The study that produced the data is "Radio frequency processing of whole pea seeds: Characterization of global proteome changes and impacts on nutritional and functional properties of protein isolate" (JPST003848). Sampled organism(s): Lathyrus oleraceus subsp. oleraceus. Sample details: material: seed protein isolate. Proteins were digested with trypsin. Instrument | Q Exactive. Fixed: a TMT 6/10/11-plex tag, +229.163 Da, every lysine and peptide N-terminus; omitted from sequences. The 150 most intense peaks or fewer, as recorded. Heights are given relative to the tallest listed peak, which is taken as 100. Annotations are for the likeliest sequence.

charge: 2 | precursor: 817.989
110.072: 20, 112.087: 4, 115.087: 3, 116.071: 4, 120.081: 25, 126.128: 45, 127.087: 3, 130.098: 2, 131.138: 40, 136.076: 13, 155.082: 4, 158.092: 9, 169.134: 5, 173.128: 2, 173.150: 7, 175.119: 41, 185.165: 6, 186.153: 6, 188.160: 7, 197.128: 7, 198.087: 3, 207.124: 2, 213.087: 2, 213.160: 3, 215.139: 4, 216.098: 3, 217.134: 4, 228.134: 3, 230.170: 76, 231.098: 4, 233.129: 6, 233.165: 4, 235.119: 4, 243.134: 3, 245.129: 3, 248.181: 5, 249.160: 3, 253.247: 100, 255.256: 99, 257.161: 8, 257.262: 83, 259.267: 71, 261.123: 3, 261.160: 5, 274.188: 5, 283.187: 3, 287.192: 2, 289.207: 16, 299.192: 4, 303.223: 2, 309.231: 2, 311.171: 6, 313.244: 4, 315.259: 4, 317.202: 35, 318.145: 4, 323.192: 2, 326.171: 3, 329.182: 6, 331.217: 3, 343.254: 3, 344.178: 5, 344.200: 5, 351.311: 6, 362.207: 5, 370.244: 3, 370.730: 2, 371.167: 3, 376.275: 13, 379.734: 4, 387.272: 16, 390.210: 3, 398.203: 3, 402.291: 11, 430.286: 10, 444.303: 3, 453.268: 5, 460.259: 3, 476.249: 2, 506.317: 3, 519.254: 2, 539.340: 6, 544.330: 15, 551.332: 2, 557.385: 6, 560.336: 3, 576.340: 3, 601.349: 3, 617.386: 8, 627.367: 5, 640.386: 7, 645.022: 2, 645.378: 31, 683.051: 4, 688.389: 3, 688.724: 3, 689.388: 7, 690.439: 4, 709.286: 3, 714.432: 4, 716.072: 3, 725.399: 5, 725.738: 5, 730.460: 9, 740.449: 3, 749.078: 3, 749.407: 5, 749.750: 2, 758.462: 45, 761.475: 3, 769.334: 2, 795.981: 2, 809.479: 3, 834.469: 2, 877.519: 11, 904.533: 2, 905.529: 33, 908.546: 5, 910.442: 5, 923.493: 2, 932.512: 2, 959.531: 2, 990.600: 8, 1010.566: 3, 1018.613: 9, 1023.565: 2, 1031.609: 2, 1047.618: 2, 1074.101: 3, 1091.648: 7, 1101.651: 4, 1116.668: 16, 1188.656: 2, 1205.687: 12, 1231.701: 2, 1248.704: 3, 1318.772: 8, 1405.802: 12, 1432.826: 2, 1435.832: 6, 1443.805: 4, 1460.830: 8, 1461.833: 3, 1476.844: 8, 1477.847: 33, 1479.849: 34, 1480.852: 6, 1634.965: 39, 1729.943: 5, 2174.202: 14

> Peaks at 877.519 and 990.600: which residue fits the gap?
The gap amounts to 113.081; the matching residue is leucine or isoleucine (L/I) at residue mass 113.084.

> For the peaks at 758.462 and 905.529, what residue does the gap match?
The residue matching the gap of 147.067 is phenylalanine (F), residue mass 147.068.

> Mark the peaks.
- R-NH3 immonium, 112.09
- F immonium, 120.08
- tag reporter, 126.13
- tag reporter, 131.14
- y1-NH3, 158.09
- y1, 175.12
- intact tag, 230.17
- y2-NH3, 257.16
- y2, 274.19
- a1, 289.21
- int. INT-H2O, 311.17
- b1, 317.20
- int. INT, 329.18
- int. TLF, 362.21
- y3-NH3, 370.24
- y3, 387.27
- a2, 402.29
- b2, 430.29
- int. NTLF, 476.25
- b3, 544.33
- a4, 617.39
- b4-H2O, 627.37
- b4, 645.38
- b5-H2O, 740.45
- b5, 758.46
- precursor-NH3(2+), 809.48
- y7, 877.52
- b6, 905.53
- y8, 990.60
- b7, 1018.61
- y9, 1091.65
- b8-H2O, 1101.65
- y10-NH3, 1188.66
- y10, 1205.69
- b9, 1248.70
- y11, 1318.77
- precursor, 1634.97

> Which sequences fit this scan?
- SINTLFLTELVR - 99%

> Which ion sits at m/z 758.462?
m/z 758.462 is b5: the first 5 residues (SINTL), charge 1+.